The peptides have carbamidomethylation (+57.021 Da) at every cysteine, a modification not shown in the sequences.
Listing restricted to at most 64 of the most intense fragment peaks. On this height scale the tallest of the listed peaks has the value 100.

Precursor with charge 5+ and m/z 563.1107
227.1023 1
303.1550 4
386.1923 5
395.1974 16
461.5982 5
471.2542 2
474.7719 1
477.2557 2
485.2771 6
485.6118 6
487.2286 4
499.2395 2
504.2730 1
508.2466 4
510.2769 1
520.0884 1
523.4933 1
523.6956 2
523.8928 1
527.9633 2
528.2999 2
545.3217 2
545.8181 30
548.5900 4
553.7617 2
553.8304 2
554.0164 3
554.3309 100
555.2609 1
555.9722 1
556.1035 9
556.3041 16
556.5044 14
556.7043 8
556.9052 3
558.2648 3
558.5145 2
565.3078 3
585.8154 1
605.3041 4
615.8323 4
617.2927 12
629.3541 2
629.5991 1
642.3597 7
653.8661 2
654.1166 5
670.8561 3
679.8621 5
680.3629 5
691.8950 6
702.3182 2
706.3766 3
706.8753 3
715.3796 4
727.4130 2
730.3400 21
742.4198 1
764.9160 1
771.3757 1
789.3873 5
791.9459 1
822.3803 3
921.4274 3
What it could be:
1. LAGVREVKDMAIVAQTGLGAARSHVVY [60%]
Observed mass: 2810.517 Da
Annotated peaks: {"b(13)³⁺": 461.5982, "y(9)-H2O²⁺": 471.2542, "y(14)³⁺": 477.2557, "b(14)³⁺": 485.2771, "b(14)³⁺+i": 485.6118, "y(15)³⁺": 510.2769, "b(15)³⁺": 527.9633, "b(15)³⁺+i": 528.2999, "y(11)-H2O²⁺": 556.3041, "y(11)²⁺": 565.3078, "b(11)²⁺": 585.8154, "y(12)²⁺": 615.8323, "b(12)²⁺": 642.3597, "y(13)-H2O²⁺": 670.8561, "y(13)²⁺": 679.8621, "y(13)²⁺+i": 680.3629, "b(13)²⁺": 691.8950, "y(14)-H2O²⁺": 706.3766, "y(14)-H2O²⁺+i": 706.8753, "y(14)²⁺": 715.3796, "b(14)²⁺": 727.4130, "y(15)²⁺": 764.9160}

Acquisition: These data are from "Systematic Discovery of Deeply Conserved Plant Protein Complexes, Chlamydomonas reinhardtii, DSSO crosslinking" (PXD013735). Source organism: Chlamydomonas reinhardtii. Conditions of this sample: run type: fraction series; strain: UTEX 90; material: whole-cell native extract; treatment: DSSO crosslinking (0.5 mM, 1 hour); extract: size exclusion chromatography fraction of native extract; fraction: SEC fraction 19. The proteins were cleaved with chymotrypsin. Data were collected with CID fragmentation on Orbitrap Fusion Lumos.